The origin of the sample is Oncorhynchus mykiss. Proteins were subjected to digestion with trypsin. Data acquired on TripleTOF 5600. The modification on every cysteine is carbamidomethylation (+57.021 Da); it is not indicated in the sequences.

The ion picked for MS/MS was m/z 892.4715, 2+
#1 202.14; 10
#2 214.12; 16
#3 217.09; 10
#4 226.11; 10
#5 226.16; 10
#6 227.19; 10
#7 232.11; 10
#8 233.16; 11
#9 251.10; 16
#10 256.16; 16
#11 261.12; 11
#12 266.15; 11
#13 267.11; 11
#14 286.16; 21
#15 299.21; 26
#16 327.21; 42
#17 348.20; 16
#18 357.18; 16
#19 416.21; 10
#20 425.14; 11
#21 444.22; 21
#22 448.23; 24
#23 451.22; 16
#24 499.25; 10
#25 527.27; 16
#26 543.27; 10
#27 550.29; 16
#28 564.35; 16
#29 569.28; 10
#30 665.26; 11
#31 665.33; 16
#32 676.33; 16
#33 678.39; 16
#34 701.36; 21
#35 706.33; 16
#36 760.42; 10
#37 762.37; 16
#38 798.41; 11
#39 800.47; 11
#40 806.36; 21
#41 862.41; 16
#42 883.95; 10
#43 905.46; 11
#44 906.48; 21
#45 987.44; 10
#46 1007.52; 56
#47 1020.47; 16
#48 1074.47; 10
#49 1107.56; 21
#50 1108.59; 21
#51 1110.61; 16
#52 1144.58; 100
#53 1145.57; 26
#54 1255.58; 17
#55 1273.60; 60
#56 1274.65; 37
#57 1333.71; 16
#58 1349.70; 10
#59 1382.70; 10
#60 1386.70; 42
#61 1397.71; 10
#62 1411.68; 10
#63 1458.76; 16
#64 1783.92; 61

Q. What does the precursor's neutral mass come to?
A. 1782.928 Da; that is (m/z − 1.00728) times 2.

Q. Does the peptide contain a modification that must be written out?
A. Modifications to report: none.

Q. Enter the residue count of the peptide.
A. A total of 16 residues.

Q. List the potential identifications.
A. ALAAAIEHTVEQVFER - very high, 99%

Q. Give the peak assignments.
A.
550.29 → y4
906.48 → y7
1007.52 → y8
1144.58 → y9
1273.60 → y10
1386.70 → y11
256.16 → b3
327.21 → b4
1333.71 → b13
299.21 → a4
883.95 → p-NH3 2+
214.12 → internal AAA

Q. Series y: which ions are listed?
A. y4, y7, y8, y9, y10 and y11.